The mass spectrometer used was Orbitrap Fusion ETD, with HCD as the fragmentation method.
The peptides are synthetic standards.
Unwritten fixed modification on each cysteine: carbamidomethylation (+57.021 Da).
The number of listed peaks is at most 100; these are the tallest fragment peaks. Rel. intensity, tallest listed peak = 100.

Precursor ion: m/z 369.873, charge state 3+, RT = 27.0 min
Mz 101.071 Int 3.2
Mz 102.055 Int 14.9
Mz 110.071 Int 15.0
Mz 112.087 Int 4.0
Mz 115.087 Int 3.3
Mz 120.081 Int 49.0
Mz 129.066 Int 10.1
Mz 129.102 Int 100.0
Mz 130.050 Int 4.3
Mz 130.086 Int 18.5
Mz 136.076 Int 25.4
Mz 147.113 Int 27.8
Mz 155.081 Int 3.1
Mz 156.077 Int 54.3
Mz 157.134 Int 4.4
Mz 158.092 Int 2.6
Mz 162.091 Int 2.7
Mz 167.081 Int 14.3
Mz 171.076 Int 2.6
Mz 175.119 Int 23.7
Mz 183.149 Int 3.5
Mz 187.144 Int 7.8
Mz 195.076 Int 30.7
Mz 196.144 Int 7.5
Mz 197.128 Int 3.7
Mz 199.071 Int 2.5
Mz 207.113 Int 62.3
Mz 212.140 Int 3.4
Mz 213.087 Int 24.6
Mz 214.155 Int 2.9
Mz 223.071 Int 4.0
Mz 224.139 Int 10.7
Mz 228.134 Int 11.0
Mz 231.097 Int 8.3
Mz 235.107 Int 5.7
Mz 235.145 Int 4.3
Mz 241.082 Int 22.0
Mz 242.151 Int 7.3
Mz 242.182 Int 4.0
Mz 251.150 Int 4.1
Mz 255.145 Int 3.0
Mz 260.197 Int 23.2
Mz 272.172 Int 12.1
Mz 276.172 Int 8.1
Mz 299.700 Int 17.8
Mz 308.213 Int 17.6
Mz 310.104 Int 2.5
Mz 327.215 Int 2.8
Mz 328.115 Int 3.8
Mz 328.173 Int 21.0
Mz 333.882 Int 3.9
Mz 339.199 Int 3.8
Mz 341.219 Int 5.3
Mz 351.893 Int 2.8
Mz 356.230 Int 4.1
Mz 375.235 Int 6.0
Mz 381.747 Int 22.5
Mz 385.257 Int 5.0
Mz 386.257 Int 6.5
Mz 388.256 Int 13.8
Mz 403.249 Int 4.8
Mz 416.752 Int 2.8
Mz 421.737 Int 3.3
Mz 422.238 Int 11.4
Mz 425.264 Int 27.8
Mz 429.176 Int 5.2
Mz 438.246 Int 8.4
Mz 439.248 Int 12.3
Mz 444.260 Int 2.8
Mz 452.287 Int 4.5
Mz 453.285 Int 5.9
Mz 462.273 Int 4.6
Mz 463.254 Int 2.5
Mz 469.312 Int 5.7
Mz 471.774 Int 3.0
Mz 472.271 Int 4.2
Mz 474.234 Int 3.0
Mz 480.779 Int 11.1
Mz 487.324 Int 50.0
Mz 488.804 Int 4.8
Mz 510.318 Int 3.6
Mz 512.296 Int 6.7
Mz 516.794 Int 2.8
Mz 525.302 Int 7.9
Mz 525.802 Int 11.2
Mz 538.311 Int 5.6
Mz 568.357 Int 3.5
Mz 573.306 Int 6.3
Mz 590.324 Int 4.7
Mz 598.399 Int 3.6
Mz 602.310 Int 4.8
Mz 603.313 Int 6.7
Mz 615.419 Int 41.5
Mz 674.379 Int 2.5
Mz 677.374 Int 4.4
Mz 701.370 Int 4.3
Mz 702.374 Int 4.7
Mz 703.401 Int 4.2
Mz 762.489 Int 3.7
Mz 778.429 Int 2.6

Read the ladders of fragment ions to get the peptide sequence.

Given a precursor m/z of 369.873 and a charge of 3+, the neutral mass equals 1106.597 Da.

Starting from water plus a proton (19.018), the y series reads from the C-terminus:
y1 147.113: +128.095 = K
y2 260.197: +113.084 = L/I
y3 388.256: +128.059 = Q
y4 487.324: +99.068 = V
y5 615.419: +128.095 = K
y6 762.489: +147.070 = F
Subtract the last y ion from the whole peptide (MH+): 345.12 = a gap, left open

Together the steps give [345.12]FKVQLK, with each open stretch written as its mass. Leu and Ile weigh the same, so both are written L.

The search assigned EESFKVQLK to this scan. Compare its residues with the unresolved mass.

EES weighs 345.117, for the gap of 345.12.
Calculated mass 1106.597 Da; observed 1106.597 Da.

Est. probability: 0.99
Annotated peaks: immonium Q (101.071), a1 (102.055), immonium F (120.081), y1-H2O (129.102), y1-NH3 (130.086), y1 (147.113), a2 (231.097), b2-H2O (241.082), y2-H2O (242.182), y2 (260.197), y5-NH3²⁺ (299.700), y5²⁺ (308.213), b3-H2O (328.115), int VQL (341.219), int KVQ (356.230), int FKV (375.235), y6²⁺ (381.747), y3 (388.256), y7-NH3²⁺ (416.752), y7²⁺ (425.264), int SFKV (462.273), y4-H2O (469.312), y8-H2O²⁺ (480.779), y4 (487.324), y5-NH3 (598.399), y5 (615.419), y6 (762.489)